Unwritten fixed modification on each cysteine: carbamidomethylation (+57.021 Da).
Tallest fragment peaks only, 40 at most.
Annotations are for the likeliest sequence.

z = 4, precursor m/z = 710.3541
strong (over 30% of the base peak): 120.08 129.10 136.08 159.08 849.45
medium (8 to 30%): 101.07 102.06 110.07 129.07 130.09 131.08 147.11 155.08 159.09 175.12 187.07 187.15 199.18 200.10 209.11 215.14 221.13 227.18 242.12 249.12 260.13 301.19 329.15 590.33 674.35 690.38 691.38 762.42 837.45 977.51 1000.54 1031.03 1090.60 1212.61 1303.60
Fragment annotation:
* 175.12 = y1 +R
* 690.38 = y6
* 837.45 = y7 +F
* 1031.03 = y17²⁺
* 159.08 = b2 +SA
* 260.13 = b3 +T
* 242.12 = b3-H2O
* 131.08 = a2
* 102.06 = E immonium
* 120.08 = F immonium
* 136.08 = Y immonium
Possible identities: {"SATIFEEPLKNPIDNFYFTDVISR + a sodium ion in place of a proton (+21.982 Da) (site open)": "40%"}

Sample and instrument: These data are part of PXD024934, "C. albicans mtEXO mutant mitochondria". Sample source (organism): Candida albicans. Experimental condition: material: isolated mitochondria; extract: FASP trypsin digest. The peptides come from proteins digested with trypsin. Recorded with HCD fragmentation (instrument: LTQ Orbitrap Elite).